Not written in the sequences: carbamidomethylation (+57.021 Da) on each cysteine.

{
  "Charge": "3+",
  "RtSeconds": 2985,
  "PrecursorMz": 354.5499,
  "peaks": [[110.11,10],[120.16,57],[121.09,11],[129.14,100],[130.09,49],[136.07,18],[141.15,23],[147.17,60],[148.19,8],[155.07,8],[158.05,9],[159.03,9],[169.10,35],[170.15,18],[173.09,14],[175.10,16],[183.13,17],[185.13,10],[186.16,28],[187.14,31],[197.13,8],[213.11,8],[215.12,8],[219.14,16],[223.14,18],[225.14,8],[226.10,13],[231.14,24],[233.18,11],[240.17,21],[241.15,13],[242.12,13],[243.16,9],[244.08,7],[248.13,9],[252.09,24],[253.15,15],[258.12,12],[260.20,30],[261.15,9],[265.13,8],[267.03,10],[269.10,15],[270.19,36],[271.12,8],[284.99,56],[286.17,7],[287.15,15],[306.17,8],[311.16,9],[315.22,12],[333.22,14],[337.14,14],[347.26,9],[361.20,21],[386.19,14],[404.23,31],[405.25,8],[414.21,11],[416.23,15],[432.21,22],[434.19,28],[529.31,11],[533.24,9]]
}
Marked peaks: 147.17: y1 +K | 260.20: y2 +L | 361.20: y3 +T | 432.21: y4 +A | 529.31: y5 +P | 265.13: y5++ | 159.03: b2 +TG | 287.15: b3 +K | 434.19: b4 +F | 533.24: b5 +V | 129.14: y1-H2O | 242.12: y2-H2O | 414.21: y4-H2O | 269.10: b3-H2O | 416.23: b4-H2O | 120.16: Imm-F
Best match: TGKFVPATLK
How sure: near certain, 99%
Close rivals: none found
Molecular formula: C50H84N12O13
Monoisotopic mass: 1060.6281 Da
Precursor mass error: -0.2 ppm
Matched intensity: 35%
Bonds covered: 8 of 9
Species: Escherichia coli
Observed mass: 1060.628 Da

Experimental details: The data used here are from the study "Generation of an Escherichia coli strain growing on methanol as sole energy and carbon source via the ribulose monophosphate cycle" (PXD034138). In terms of species, the sample is from Escherichia coli. The study compares the proteome of an ancestral methanol-dependent Escherichia coli strain (BW25113 ΔfrmA ΔtpiA expressing mdh, hps and phi) grown on methanol plus pyruvate with that of an evolved synthetic methylotroph grown on methanol alone. Five biological replicate cultures per strain were harvested at mid-exponential phase and analysed by label-free proteomics. The sample: material: cells. The protein sample was treated with trypsin for digestion. Which instrument? Orbitrap Fusion Lumos. The fragment scans are low resolution (about ±0.5 m/z).